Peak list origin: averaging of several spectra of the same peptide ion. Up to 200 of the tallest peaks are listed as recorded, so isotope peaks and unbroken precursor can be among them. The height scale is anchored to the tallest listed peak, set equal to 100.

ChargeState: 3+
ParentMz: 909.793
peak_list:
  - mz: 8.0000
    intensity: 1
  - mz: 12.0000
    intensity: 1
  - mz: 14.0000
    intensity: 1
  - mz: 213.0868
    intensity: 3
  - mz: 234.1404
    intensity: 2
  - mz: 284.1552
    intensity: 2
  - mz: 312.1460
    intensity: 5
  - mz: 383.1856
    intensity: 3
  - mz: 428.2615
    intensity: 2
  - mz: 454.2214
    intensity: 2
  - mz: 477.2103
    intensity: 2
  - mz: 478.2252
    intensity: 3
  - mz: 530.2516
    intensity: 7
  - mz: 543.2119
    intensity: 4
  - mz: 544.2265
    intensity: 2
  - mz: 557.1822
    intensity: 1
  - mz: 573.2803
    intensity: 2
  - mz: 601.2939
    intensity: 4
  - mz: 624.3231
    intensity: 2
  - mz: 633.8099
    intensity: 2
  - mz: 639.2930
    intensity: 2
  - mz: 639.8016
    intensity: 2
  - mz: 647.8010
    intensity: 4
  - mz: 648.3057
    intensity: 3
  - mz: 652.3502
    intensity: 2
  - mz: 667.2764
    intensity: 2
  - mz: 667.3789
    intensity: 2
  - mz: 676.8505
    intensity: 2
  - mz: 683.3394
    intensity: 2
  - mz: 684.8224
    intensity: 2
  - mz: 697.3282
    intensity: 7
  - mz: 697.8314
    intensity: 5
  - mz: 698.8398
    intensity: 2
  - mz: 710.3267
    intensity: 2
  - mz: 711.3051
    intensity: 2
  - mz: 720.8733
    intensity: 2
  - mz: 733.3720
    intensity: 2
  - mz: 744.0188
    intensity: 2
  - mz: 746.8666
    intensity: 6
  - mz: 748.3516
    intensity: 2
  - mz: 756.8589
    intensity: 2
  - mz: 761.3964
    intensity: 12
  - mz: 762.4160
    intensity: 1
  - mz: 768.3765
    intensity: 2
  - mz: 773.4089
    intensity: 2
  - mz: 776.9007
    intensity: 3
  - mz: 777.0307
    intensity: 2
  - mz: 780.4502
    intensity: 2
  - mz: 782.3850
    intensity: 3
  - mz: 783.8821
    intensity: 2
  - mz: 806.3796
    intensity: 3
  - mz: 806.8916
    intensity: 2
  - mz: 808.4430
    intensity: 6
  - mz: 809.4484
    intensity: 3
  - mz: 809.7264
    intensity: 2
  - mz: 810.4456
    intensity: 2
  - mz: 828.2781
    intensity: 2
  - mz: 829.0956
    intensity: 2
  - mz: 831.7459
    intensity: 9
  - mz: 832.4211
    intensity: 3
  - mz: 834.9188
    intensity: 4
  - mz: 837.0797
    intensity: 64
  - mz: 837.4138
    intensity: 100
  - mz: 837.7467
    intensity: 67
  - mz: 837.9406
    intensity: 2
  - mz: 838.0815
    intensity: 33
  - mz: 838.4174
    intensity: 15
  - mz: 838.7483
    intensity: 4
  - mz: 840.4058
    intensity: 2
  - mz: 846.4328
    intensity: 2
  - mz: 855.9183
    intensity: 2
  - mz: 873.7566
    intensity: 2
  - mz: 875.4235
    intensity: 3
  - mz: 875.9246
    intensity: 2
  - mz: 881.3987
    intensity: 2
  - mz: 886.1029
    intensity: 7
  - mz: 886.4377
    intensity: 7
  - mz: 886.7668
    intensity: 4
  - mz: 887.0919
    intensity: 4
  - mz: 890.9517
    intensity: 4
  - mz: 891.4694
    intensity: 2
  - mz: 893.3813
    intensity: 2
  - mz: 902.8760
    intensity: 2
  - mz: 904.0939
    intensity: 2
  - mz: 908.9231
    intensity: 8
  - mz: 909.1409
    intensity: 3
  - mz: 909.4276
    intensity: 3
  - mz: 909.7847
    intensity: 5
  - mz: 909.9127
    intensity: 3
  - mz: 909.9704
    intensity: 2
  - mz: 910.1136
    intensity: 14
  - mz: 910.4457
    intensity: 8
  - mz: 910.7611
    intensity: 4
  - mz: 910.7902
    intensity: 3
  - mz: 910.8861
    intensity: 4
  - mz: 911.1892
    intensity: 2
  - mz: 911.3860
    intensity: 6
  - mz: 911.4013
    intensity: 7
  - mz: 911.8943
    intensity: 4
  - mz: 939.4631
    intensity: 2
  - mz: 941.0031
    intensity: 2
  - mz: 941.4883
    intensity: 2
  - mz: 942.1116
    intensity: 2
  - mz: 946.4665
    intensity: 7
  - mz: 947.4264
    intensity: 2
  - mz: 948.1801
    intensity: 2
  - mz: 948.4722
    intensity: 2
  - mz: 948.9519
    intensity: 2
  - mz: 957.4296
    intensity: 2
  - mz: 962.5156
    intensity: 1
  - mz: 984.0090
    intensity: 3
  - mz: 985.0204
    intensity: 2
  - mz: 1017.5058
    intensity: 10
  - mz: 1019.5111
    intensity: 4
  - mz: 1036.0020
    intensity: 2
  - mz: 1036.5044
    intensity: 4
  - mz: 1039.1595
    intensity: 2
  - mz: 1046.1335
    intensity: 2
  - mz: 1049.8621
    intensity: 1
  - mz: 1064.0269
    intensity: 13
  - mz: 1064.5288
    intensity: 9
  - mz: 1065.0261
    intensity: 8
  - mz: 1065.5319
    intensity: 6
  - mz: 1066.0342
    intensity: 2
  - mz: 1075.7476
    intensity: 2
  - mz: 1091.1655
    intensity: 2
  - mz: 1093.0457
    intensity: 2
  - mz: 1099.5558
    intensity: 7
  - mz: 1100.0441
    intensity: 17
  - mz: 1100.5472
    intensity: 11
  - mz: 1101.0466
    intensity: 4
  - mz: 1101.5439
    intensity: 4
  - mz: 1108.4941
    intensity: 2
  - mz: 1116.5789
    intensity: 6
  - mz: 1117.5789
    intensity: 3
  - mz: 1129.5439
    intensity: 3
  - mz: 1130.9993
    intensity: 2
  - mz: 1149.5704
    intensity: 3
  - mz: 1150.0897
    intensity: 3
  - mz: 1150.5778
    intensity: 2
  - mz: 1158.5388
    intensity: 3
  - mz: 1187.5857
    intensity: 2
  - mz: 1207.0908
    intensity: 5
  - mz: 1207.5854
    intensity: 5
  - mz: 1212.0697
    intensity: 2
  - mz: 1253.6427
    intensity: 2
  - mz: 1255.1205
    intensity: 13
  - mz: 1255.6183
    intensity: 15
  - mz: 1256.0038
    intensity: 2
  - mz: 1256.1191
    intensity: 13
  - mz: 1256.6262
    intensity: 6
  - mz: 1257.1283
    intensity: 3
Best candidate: AFPDVAC(cam)SVLDLSHVVANAPTDTTVK
Posterior probability: 90%
Modifications: carbamidomethylation on C7 | Formula: C119H191N31O40S | Intensity explained: 66% | Backbone bonds with an ion: 13 of 25 | Stretches of unproven order: P3-V5, C7-V9, L10-D11, L12-S13, P20-K26
Assigned peaks: 761.3964 y(7); 832.4211 y(8); 946.4665 y(9); 1017.5058 y(10); 1116.5789 y(11); 676.8505 y(13)^2+; 776.9007 y(15)^2+; 890.9517 y(17)^2+; 1064.0269 y(20)^2+; 1099.5558 y(21)^2+; 1255.1205 y(24)^2+; 837.0797 y(24)^3+; 886.1029 y(25)^3+; 530.2516 b(5); 601.2939 b(6); 947.4264 b(9); 756.8589 b(14)^2+; 806.3796 b(15)^2+; 855.9183 b(16)^2+; 891.4694 b(17)^2+; 948.4722 b(18)^2+; 984.0090 b(19)^2+; 768.3765 y(15)-NH3^2+; 939.4631 b(18)-H2O^2+; 904.0939 precursor-NH3^3+; 909.7847 precursor^3+; 312.1460 internal PDV; 383.1856 internal PDVA; 543.2119 internal PDVAC(cam); 806.8916 b(15)^2+ isotope; 837.4138 y(24)^3+ isotope; 837.7467 y(24)^3+ 2nd isotope; 838.0815 y(24)^3+ 3rd isotope; 886.4377 y(25)^3+ isotope; 886.7668 y(25)^3+ 2nd isotope; 887.0919 y(25)^3+ 3rd isotope; 910.1136 precursor^3+ isotope; 910.4457 precursor^3+ 2nd isotope; 910.7902 precursor^3+ 3rd isotope; 1064.5288 y(20)^2+ isotope; 1065.0261 y(20)^2+ 2nd isotope; 1065.5319 y(20)^2+ 3rd isotope; 1100.0441 y(21)^2+ isotope; 1100.5472 y(21)^2+ 2nd isotope; 1101.0466 y(21)^2+ 3rd isotope; 1117.5789 y(11) isotope; 1255.6183 y(24)^2+ isotope; 1256.1191 y(24)^2+ 2nd isotope; 1256.6262 y(24)^2+ 3rd isotope

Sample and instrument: The sample is from Zea mays. Fragmentation = CID.